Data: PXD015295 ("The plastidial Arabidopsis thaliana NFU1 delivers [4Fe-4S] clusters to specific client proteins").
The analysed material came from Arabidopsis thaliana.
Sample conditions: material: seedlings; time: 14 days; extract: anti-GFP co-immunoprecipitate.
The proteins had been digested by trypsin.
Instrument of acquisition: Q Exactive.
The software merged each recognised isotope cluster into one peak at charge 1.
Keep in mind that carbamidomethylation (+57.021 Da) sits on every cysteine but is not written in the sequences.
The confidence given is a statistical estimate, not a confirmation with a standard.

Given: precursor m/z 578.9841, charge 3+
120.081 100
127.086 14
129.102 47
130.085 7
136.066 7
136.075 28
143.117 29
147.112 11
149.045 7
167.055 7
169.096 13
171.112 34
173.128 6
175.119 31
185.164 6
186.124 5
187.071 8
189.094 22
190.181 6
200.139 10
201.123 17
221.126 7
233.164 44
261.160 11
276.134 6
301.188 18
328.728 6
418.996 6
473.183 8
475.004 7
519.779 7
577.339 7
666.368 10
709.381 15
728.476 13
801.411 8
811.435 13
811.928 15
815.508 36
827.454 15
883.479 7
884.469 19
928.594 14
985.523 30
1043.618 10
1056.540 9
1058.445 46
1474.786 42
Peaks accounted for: 120.081 F immonium, 233.164 a2+, 1474.786 y15+, 815.508 y8+, 175.119 y1+, 709.381 y14++, 928.594 y9+, 811.435 y16++, 728.476 y7+, 261.160 b2+, 1043.618 y10+
Proposed sequence: IFGSTGEDISGGKVVIR
Match confidence: very high
PTMs: none; Calculated mass: 1733.9312 Da; Observed mass: 1733.930 Da; Stretches of unproven order: S4-E7, G11-I16